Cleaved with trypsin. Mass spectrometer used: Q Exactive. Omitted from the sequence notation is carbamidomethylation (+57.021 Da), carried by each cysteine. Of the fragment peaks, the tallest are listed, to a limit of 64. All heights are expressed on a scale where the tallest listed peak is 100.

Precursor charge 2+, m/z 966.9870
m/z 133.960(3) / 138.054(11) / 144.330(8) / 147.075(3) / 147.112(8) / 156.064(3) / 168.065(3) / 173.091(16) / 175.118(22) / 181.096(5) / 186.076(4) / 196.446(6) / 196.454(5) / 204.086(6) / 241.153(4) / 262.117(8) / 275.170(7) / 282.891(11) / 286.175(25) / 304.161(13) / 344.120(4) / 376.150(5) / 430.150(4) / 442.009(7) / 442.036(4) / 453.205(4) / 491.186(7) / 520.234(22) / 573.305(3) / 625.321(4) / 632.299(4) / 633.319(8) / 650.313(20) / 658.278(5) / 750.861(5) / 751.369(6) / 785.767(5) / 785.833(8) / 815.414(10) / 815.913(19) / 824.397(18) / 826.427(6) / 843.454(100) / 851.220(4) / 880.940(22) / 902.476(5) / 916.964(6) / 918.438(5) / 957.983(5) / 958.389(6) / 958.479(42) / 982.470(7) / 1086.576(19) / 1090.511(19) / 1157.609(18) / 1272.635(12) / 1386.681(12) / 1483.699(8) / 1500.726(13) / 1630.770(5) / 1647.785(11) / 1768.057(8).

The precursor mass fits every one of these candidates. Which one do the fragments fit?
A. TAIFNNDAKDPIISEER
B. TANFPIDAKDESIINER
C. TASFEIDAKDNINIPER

Candidate A.

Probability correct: 99%
Peak labels: {"b2": 173.091, "y1": 175.118, "int FN": 262.117, "b3": 286.175, "y2": 304.161, "int NND": 344.120, "int FNND": 491.186, "y4": 520.234, "y5": 633.319, "y13++": 750.861, "y13++ iso1": 751.369, "b15++": 815.414, "b15++ iso1": 815.913, "y14++": 824.397, "y7-NH3": 826.427, "y7": 843.454, "y15++": 880.940, "precursor-H2O++": 957.983, "y8": 958.479, "y9": 1086.576, "b10": 1090.511, "y10": 1157.609, "y11": 1272.635, "y12": 1386.681, "y13-NH3": 1483.699, "y13": 1500.726, "y14-NH3": 1630.770, "y14": 1647.785}